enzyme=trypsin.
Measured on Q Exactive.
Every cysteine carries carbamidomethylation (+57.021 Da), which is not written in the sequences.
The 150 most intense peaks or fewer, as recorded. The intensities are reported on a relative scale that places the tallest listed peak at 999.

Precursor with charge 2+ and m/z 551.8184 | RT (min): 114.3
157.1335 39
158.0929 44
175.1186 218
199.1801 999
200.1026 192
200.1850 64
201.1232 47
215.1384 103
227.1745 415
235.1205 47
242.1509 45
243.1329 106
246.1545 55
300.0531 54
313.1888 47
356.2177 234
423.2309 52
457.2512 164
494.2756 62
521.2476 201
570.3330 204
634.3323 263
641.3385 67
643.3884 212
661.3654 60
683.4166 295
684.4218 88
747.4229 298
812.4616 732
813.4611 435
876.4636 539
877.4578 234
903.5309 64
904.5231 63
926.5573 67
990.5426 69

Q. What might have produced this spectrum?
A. IIELLQM(ox)AR, 99%

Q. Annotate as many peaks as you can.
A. 158.0929 [y1-NH3], 175.1186 [y1], 199.1801 [a2], 200.1850 [a2 13C], 215.1384 [IE-CO internal], 227.1745 [b2], 242.1509 [LQ internal], 243.1329 [IE internal], 246.1545 [y2], 356.2177 [b3], 457.2512 [y4-CH4SO], 521.2476 [y4], 570.3330 [y5-CH4SO], 634.3323 [y5], 683.4166 [y6-CH4SO], 684.4218 [y6-CH4SO 13C], 747.4229 [y6], 812.4616 [y7-CH4SO], 813.4611 [y7-CH4SO 13C], 876.4636 [y7]

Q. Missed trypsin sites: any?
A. The peptide contains none.